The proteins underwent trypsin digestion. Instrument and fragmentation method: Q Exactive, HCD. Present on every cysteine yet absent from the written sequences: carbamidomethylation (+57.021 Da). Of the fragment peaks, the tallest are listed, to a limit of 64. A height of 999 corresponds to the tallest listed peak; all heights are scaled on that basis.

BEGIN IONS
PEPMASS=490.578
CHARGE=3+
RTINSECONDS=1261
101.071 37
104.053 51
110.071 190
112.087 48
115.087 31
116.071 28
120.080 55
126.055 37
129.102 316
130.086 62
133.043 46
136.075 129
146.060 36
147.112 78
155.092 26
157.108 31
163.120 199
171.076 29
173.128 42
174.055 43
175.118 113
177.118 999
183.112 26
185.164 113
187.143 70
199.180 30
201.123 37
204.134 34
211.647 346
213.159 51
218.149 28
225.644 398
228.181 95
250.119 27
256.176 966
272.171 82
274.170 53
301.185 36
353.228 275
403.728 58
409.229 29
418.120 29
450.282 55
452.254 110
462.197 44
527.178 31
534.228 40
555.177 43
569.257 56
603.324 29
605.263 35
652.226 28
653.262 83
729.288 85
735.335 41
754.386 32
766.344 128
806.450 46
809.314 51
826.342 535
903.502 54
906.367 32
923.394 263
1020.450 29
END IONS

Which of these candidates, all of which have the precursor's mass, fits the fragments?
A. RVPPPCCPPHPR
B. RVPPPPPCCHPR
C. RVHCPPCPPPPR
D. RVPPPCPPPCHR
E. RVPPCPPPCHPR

Choose B, RVPPPPPCCHPR. Ion matches (b and y): 12 for A, 15 for B, 3 for C, 11 for D and 10 for E.

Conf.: very high, 99%
Peak labels: y1 at 175.118, y2 at 272.171, y3 at 409.229, y4 at 569.257, y5 at 729.288, y6 at 826.342, y7 at 923.394, y7²⁺ at 462.197, y8 at 1020.450, b2 at 256.176, b3 at 353.228, b3²⁺ at 177.118, b4 at 450.282, b4²⁺ at 225.644, b5²⁺ at 274.170, y1-H2O at 157.108, y6-NH3 at 809.314, y7-NH3 at 906.367, b2-NH3²⁺ at 120.080, a2 at 228.181, internal PCC at 418.120, internal PCCH at 555.177, imm. H at 110.071, imm. R-NH3 at 112.087, imm. C(cam) at 133.043